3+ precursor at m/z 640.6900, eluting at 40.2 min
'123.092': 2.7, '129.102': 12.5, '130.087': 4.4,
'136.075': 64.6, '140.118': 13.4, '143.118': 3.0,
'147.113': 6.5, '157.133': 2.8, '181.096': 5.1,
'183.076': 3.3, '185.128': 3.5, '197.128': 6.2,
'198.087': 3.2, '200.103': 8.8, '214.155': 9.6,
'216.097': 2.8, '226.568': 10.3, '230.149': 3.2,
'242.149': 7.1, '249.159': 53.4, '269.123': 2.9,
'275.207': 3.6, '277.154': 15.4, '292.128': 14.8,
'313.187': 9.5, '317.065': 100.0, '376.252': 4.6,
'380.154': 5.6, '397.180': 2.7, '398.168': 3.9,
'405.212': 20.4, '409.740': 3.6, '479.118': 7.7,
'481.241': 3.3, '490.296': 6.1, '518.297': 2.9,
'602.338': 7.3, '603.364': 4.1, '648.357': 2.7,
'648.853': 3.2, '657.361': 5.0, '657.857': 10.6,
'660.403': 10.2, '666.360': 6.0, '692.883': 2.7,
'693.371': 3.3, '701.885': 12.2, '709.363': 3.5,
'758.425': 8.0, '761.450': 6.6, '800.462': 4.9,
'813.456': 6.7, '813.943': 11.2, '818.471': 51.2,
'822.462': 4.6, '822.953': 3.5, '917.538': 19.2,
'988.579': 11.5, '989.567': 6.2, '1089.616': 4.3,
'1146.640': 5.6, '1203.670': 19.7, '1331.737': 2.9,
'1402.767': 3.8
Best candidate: LYQLAQGGTAVGTGLNTKK
Match probability: 50%
Next best: IYQLAQGGTAVGTGLNTKK [50%]
The I/L forms fit the peaks equally well.
Measured neutral mass: 1919.048 Da
Fragment ions (best match):
ion	m/z
imm(Y)	136.075
a2+	249.159
y8+	818.471
b3+	405.212
y13+	1203.670
y9+	917.538
b2+	277.154
internal-YQ	292.128
y1-H2O+	129.102
y15++	701.885
y10+	988.579
y17-NH3++	813.943
y14-NH3++	657.857
y6+	660.403
internal-QL-CO	214.155
internal-QLA	313.187
internal-AQ	200.103
y16++	758.425
y13++	602.338
internal-QL	242.149
y17-H2O++	813.456
y7+	761.450
y1+	147.113
y4+	490.296
y14++	666.360
y12+	1146.640
y14-H2O++	657.361
y8-H2O+	800.462
y17++	822.462
y3+	376.252
y1-NH3+	130.087
y11+	1089.616
y15+	1402.767
y2+	275.207
y8++	409.740
internal-LA	185.128
y15-NH3++	693.371
internal-NT-H2O	198.087
internal-TK	230.149
y14+	1331.737
b4+	518.297
internal-NT	216.097
internal-LA-CO	157.133
y15-H2O++	692.883

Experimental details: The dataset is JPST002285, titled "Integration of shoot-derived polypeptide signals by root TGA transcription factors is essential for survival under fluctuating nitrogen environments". Derived from Arabidopsis thaliana. Proteins were digested with trypsin. MS instrument: Orbitrap Exploris 480 | fragmentation: HCD.